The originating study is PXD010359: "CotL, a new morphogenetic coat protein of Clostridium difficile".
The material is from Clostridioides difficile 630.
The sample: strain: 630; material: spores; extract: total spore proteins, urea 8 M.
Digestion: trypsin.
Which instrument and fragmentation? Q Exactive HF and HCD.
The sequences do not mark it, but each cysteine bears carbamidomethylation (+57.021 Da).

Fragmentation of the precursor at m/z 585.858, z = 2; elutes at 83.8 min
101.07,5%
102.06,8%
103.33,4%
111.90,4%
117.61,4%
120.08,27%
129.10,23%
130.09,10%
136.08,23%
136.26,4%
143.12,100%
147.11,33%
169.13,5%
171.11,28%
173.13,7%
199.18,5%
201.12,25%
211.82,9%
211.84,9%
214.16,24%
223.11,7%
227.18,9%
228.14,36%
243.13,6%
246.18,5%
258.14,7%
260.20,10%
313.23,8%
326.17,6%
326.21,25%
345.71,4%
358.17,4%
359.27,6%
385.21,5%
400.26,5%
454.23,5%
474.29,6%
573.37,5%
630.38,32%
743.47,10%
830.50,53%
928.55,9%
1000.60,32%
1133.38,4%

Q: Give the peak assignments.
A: 129.10: y1-18, 130.09: y1-17, 143.12: a2, 147.11: y1, 171.11: b2, 173.13: internal LS-28, 201.12: internal LS, 228.14: b3, 246.18: y2, 258.14: internal GLS, 359.27: y3, 385.21: internal IGVD, 474.29: y4, 573.37: y5, 630.38: y6, 743.47: y7, 830.50: y8, 1000.60: y10

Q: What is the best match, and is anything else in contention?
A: GIGLSIGVDIVK, 99%